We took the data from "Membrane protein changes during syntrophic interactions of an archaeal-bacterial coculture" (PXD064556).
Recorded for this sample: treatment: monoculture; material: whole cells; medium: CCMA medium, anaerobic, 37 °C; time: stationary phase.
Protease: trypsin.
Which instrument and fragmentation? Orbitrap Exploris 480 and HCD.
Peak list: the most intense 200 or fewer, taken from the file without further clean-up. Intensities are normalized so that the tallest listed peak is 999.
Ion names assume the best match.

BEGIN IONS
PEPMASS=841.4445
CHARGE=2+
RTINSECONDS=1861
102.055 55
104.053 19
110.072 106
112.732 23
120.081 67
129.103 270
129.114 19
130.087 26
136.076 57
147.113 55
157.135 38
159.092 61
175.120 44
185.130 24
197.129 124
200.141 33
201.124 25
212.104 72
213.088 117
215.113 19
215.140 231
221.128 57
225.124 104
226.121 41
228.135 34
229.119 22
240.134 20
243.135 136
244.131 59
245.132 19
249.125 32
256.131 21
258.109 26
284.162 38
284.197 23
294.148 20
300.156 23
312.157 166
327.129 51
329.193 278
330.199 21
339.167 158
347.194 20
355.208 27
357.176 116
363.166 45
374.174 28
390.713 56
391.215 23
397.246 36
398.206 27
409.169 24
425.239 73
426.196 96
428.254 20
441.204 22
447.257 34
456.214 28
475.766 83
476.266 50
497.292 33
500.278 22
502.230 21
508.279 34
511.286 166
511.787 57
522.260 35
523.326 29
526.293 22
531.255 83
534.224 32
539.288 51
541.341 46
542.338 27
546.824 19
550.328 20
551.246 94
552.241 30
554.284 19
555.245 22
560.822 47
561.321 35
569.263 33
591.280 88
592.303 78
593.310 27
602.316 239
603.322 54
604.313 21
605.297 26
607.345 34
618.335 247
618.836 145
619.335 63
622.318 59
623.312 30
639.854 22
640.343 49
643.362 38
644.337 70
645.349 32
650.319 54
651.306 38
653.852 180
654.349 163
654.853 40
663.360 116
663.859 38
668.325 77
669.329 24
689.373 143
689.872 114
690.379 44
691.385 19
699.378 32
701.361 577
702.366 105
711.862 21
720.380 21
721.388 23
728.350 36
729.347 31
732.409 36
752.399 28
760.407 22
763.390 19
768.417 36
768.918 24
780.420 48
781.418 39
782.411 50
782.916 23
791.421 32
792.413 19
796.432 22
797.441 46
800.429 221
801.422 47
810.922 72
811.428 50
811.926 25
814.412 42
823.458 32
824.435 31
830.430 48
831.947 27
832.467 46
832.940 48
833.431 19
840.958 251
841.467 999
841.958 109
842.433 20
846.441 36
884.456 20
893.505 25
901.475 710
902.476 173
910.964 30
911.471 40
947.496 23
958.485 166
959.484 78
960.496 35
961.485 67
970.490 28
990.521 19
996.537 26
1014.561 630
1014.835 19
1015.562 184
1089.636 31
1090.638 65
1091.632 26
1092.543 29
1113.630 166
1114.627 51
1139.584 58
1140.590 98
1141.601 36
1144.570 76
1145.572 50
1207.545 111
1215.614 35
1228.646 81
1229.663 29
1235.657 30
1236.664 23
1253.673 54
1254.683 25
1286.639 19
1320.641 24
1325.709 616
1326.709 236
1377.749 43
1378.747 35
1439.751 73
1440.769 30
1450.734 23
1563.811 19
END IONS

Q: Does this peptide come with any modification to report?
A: No, none to report.

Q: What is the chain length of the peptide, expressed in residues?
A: 16 amino acid residues.

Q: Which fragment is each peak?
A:
  102.06 a1
  129.11 imm(R)
  175.12 y1
  200.14 int IN-CO
  201.12 int TV
  212.10 int NP
  213.09 int PD
  215.14 a2
  225.12 b2-H2O
  228.14 int IN
  243.14 b2
  312.16 int PDV
  327.13 int NPD
  329.19 y3
  330.20 y3+i
  339.17 b3-H2O
  357.18 b3
  425.24 int PDVI
  531.26 y5
  551.25 b5-H2O
  569.26 b5
  644.34 y6
  650.32 b6-H2O
  651.31 b6-NH3
  663.36 y13^2
  663.86 y13^2+i
  668.33 b6
  669.33 b6+i
  701.36 y7
  702.37 y7+i
  711.86 y14-NH3^2
  720.38 y14^2
  768.42 y15-NH3^2
  768.92 y15-NH3^2+i
  782.41 y8-H2O
  800.43 y8
  832.94 prec-NH3^2
  884.46 y9-NH3
  901.48 y9
  902.48 y9+i
  1014.56 y10
  1015.56 y10+i
  1113.63 y11
  1114.63 y11+i
  1228.65 y12
  1325.71 y13
  1326.71 y13+i
  1439.75 y14

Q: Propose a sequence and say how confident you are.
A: EINPDVITVGISDGPR - confident

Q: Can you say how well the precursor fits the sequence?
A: Expected m/z 841.4414; deviation +3.7 ppm.

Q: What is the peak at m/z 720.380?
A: You are looking at y14^2 at m/z 720.380, which corresponds to the last 14 residues (NPDVITVGISDGPR), charge 2+.

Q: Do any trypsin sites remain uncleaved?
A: It has none.

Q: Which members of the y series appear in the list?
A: y1, y3, y5, y6, y7, y8, y9, y10, y11, y12, y13 and y14.